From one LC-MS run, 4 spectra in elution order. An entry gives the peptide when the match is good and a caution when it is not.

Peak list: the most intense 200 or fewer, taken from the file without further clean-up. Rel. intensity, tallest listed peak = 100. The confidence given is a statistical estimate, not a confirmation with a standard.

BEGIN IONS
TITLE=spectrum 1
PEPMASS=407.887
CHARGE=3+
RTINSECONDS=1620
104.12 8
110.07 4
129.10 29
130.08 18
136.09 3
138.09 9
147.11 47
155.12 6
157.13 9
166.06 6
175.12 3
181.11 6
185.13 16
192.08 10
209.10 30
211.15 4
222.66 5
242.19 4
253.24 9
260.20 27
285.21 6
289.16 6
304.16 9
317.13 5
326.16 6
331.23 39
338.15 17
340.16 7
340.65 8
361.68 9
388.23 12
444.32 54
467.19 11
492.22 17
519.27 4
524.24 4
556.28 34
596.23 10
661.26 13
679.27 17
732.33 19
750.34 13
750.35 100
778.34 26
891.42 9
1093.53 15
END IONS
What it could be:
- AHEEET[-18.0106]VLALK | 0.85
- AHEEE[-18.0106]TVLALK | 0.05
Too few site-determining ions to place the modification firmly.
Order not fixed by the main ion series: A1-H2
What each peak is (best match): 147.11 is y1 +K, 260.20 is y2 +L, 331.23 is y3 +A, 444.32 is y4 +L, 222.66 is y4^2, 209.10 is b2 +AH, 338.15 is b3 +E, 467.19 is b4 +E, 596.23 is b5 +E, 679.27 is b6 +T[-18.0106], 778.34 is b7 +V, 891.42 is b8 +L, 129.10 is y1-18, 242.19 is y2-18, 661.26 is b6-18, 181.11 is a2, 750.34 is a7, 110.07 is imm H

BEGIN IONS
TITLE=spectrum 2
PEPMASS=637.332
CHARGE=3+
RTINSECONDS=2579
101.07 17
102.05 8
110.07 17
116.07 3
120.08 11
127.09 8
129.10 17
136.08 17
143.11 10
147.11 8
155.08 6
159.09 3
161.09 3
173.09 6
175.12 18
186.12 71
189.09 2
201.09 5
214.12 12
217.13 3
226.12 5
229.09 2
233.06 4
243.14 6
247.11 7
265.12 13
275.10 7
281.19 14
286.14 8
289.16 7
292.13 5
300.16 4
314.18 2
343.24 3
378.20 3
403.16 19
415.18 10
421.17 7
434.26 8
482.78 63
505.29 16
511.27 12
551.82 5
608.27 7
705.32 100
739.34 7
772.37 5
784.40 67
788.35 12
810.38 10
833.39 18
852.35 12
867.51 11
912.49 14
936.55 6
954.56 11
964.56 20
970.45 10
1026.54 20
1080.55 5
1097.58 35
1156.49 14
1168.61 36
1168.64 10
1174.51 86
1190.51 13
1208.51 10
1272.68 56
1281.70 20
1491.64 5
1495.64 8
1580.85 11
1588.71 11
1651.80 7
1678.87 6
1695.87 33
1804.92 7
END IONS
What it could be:
- NVDGLELAANKPSYYVR with an M+1 precursor | 0.99
Order not fixed by the main ion series: N1-V2, G4-E6, P12-V16
What each peak is: 175.12 is y1 +R, 784.40 is y6, 912.49 is y7 +K, 1026.54 is y8 +N, 1097.58 is y9 +A, 1168.61 is y10 +A, 1281.70 is y11 +L, 1580.85 is y14 +GLE, 1695.87 is y15 +D, 214.12 is b2 +NV, 1080.55 is y9-17, 1678.87 is y15-17, 186.12 is a2, 286.14 is DGL internal, 300.16 is GLE internal, 415.18 is DGLE internal, 136.08 is imm Y

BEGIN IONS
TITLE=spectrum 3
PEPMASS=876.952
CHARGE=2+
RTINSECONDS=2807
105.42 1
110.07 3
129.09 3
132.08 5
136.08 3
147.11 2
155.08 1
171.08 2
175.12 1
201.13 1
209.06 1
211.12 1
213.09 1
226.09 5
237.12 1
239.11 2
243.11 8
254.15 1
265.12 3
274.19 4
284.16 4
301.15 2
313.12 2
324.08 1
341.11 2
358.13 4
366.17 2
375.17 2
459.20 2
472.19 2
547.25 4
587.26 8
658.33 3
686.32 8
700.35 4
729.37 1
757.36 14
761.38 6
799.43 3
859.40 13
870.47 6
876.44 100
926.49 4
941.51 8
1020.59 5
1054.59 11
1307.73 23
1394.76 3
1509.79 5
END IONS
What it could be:
- NQDSPGVLAAVDSTIHK with an M+1 precursor | 0.99
Order not fixed by the main ion series: N1-Q2, P5-V7, D12-K17
What each peak is: 700.35 is y6, 799.43 is y7 +V, 870.47 is y8 +A, 941.51 is y9 +A, 1054.59 is y10 +L, 1307.73 is y13 +PGV, 1394.76 is y14 +S, 1509.79 is y15 +D, 243.11 is b2 +NQ, 358.13 is b3 +D, 341.11 is b3-17, 155.08 is PG internal, 254.15 is PGV internal, 110.07 is imm H

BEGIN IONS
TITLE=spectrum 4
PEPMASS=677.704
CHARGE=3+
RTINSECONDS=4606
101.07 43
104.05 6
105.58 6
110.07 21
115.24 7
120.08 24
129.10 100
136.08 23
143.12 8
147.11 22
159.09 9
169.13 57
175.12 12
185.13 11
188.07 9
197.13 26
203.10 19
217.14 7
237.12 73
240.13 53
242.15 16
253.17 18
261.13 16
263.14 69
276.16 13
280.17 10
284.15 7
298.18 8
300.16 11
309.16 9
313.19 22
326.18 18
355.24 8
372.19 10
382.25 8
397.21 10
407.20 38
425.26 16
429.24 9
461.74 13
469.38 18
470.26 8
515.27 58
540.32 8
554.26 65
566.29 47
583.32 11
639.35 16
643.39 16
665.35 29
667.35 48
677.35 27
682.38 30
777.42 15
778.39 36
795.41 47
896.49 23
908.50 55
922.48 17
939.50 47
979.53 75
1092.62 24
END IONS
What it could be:
- KEPGK[+43.0058]VQEIALQIFMEK | 0.75
- K[+43.0058]EPGKVQEIALQIFMEK | 0.10
Too few site-determining ions to place the modification firmly.
What each peak is (best match): 276.16 is y2 +EK, 407.20 is y3 +M, 554.26 is y4 +F, 667.35 is y5 +I, 795.41 is y6 +Q, 908.50 is y7 +L, 979.53 is y8 +A, 1092.62 is y9 +I, 583.32 is b5, 682.38 is b6 +V, 939.50 is b8 +QE, 470.26 is b8^2, 129.10 is y1-18, 778.39 is y6-17, 240.13 is b2-18, 566.29 is b5-17, 665.35 is b6-17, 397.21 is b7-17^2, 922.48 is b8-17, 461.74 is b8-17^2, 185.13 is IA internal, 242.15 is LQ internal, 313.19 is ALQ internal, 326.18 is PGK[+43.0058] internal, 101.07 is imm Q, 104.05 is imm M, 120.08 is imm F

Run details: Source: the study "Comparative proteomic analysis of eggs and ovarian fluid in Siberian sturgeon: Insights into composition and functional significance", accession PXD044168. This one is from Acipenser baerii. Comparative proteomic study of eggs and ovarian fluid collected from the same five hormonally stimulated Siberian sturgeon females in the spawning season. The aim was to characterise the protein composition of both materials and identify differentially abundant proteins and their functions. Egg proteins extracted in urea/CHAPS lysis buffer; FASP digestion with TCEP/MMTS and trypsin; Evosep One 88 min gradient on C18 AQ column; Orbitrap Exploris 480 data-dependent acquisition, top 40, HCD NCE 30%. The protease here was trypsin. Measurements were performed with Orbitrap Exploris 480 as the instrument.